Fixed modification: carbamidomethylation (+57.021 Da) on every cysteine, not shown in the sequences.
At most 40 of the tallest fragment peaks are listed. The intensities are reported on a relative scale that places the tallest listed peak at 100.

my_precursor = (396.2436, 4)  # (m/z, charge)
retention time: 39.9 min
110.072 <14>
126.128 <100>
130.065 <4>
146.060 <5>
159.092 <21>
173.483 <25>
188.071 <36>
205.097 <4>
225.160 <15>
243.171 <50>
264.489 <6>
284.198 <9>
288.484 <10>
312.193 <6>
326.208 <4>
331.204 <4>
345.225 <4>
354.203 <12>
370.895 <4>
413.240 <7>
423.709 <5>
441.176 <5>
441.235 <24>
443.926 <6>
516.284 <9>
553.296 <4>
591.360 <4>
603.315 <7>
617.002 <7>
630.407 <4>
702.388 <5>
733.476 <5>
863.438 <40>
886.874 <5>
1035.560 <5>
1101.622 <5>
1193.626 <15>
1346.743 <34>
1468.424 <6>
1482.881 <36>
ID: unassigned

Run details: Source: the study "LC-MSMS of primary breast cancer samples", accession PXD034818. Sample source (organism): Homo sapiens. MHC I-associated peptides were eluted from fresh frozen tumours, labelled with TMTzero and desalted on C18. They were analysed by nanoLC (C18, 90 min gradient) on an Orbitrap Fusion with HCD MS/MS. Recorded for this sample: material: primary breast tumour tissue; clinical group: triple-negative breast cancer; treatment: none (no chemotherapy before resection); extract: MHC class I-associated peptides. Proteins were subjected to digestion with trypsin. Analysis was carried out on Orbitrap Fusion.